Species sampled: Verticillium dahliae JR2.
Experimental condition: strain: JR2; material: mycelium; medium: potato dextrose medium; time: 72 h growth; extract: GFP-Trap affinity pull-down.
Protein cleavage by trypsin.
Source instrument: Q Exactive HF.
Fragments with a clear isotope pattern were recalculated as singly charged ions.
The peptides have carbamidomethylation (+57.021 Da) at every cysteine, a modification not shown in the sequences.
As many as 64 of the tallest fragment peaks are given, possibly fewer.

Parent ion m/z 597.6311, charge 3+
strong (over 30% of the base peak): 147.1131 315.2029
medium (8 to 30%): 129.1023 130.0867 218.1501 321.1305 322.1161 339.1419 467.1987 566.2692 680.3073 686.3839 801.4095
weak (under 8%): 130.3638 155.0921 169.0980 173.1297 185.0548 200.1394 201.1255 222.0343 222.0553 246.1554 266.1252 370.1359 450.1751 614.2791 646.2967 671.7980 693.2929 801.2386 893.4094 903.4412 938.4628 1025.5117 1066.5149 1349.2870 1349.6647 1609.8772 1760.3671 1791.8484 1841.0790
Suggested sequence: SNHQVTVSHDGQSVPAK
Conf.: 99%
Modified residues: none | Elemental formula: C74H119N25O27 | Matched intensity: 81% | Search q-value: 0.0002 | Stretches of unproven order: S1-H3, T6-V7, G11-V14
Peak annotations: {"147.11": "y1", "218.15": "y2", "315.20": "y3", "686.38": "y7", "801.41": "y8", "938.46": "y9", "1025.51": "y10", "339.14": "b3", "467.20": "b4", "566.27": "b5", "129.10": "y1-18", "130.09": "y1-17", "200.14": "y2-18", "201.13": "y2-17", "185.05": "b2-17", "321.13": "b3-18", "322.12": "b3-17", "450.18": "b4-17", "680.31": "b13-18(2+)", "169.10": "int. PA", "266.13": "int. HQ"}